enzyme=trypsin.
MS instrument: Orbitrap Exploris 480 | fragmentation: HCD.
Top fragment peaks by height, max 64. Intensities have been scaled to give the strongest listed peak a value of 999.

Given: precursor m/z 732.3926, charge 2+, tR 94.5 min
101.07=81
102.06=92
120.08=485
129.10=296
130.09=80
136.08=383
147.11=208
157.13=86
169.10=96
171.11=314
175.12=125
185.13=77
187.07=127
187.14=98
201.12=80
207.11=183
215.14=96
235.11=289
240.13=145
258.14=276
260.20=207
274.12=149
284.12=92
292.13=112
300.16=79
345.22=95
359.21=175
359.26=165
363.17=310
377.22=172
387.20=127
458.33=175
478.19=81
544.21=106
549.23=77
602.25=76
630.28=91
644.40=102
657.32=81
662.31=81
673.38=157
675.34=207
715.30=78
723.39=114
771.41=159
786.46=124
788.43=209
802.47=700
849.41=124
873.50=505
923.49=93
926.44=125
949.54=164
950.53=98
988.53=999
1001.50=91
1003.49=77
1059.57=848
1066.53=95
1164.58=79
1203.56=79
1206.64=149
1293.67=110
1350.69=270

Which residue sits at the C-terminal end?
K, that is, lysine.

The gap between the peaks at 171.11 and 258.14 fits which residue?
Observed difference: 87.03. Matching residue: serine (S). Residue mass: 87.03.

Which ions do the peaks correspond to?
147.11 = y1; 260.20 = y2; 359.26 = y3; 458.33 = y4; 644.40 = y6; 802.47 = y8; 873.50 = y9; 988.53 = y10; 1059.57 = y11; 1206.64 = y12; 1293.67 = y13; 1350.69 = y14; 171.11 = b2; 258.14 = b3; 662.31 = b7; 129.10 = y1-H2O; 130.09 = y1-NH3; 240.13 = b3-H2O; 387.20 = b4-H2O; 723.39 = prec-H2O²⁺; 187.07 = AD internal; 207.11 = SF-CO internal; 235.11 = SF internal; 274.12 = GSF-H2O internal; 292.13 = GSF internal; 363.17 = GSFA internal; 120.08 = immonium F

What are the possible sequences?
IGSFADAASADVVLK (99%)

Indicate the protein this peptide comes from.
proton-translocating NAD(P)(+) transhydrogenase (pntAA, Q1MBQ8, Rhizobium johnstonii), residues 59 to 73; number of other genes with the same peptide: 8.

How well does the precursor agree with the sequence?
The expected m/z is 732.3907, making the error +2.7 ppm.

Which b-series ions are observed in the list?
b2, b3 and b7.